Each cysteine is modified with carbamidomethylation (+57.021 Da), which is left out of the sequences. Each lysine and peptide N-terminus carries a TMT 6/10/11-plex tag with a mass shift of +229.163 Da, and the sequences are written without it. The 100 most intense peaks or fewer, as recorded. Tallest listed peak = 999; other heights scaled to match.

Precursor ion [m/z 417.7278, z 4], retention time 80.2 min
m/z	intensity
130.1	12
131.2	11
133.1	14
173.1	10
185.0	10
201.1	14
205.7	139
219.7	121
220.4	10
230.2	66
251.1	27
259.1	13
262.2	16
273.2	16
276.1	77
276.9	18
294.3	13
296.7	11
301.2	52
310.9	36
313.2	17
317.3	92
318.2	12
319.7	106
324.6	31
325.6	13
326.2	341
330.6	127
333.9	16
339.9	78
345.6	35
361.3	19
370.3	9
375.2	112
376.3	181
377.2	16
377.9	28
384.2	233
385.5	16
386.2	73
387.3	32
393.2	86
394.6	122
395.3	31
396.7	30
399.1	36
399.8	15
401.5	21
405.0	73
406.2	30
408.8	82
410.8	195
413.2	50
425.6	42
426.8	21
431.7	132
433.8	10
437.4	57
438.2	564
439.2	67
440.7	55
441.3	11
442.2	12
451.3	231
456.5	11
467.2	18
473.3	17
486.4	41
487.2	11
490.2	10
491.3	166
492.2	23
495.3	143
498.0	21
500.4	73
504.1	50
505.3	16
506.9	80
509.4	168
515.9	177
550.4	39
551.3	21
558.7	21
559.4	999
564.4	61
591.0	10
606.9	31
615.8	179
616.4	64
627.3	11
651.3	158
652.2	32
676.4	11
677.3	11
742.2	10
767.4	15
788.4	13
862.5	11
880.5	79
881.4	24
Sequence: AHLSELHCDK
Certainty: 99%
Calculated mass: 1666.8867 Da | Intensity explained: 67% | Bonds covered: 9 of 9 | Cleavage: one end was not made by the enzyme | Order not shown by the fragments: none
Assignments: 219.7 [b2^2+]; 276.1 [b3^2+]; 301.2 [b1]; 319.7 [b4^2+]; 326.2 [y3^2+]; 375.2 [b5-H2O^2+]; 376.3 [y1]; 377.2 [y1 13C]; 384.2 [b5^2+]; 393.2 [b8^3+]; 394.6 [y4^2+]; 410.8 [y8^3+]; 431.7 [b6-H2O^2+ or b9^3+]; 438.2 [b2]; 439.2 [b2 13C]; 440.7 [b6^2+]; 451.3 [y5^2+]; 491.3 [y2]; 492.2 [y2 13C]; 506.9 [y6-H2O^2+]; 509.4 [b7^2+]; 515.9 [y6^2+]; 559.4 [y7^2+]; 615.8 [y8^2+]; 651.3 [y3]; 652.2 [y3 13C]; 880.5 [b6]; 881.4 [b6 13C]

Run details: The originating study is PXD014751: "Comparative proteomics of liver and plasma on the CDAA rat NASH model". Source species: Rattus norvegicus. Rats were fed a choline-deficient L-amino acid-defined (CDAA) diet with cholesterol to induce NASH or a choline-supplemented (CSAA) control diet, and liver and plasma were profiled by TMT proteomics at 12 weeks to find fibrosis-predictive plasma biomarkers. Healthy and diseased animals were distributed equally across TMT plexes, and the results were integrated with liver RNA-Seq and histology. Sample conditions: strain: Han Wistar (RjHan:WI); time: 12 weeks on diet; diet: CDAA and CSAA animals mixed in one TMT plex. Digestion protease: trypsin. Data were collected with CID fragmentation on Orbitrap Fusion Lumos. Expect fragment mass errors of up to 0.5 m/z.